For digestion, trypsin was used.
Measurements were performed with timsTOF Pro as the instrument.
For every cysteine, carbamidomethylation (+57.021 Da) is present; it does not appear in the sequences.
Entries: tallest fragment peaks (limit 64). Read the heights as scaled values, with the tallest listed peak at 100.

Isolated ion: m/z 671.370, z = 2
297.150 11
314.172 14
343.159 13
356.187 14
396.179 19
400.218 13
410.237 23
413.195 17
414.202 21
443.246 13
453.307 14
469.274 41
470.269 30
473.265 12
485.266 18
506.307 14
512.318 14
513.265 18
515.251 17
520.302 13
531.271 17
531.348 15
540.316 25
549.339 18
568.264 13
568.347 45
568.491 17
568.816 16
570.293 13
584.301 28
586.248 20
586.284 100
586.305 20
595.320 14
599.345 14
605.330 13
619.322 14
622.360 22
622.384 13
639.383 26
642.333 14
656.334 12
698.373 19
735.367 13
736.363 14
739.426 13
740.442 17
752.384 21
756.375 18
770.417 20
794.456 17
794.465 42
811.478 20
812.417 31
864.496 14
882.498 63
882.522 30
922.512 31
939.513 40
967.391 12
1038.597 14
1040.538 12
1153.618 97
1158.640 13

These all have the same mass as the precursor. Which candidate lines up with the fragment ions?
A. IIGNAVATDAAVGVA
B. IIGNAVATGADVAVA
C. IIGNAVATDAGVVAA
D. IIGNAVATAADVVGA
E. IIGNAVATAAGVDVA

E

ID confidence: 99%
Assignments: 531.271 -> y6; 469.274 -> b5; 568.347 -> b6; 639.383 -> b7; 740.442 -> b8; 811.478 -> b9; 882.498 -> b10; 939.513 -> b11; 1038.597 -> b12; 1153.618 -> b13; 513.265 -> y6-H2O; 584.301 -> y7-H2O; 756.375 -> y9-H2O; 1040.538 -> y12-H2O; 622.360 -> b7-NH3; 794.456 -> b9-NH3; 864.496 -> b10-H2O; 922.512 -> b11-NH3; 314.172 -> int VDV; 343.159 -> int AGVD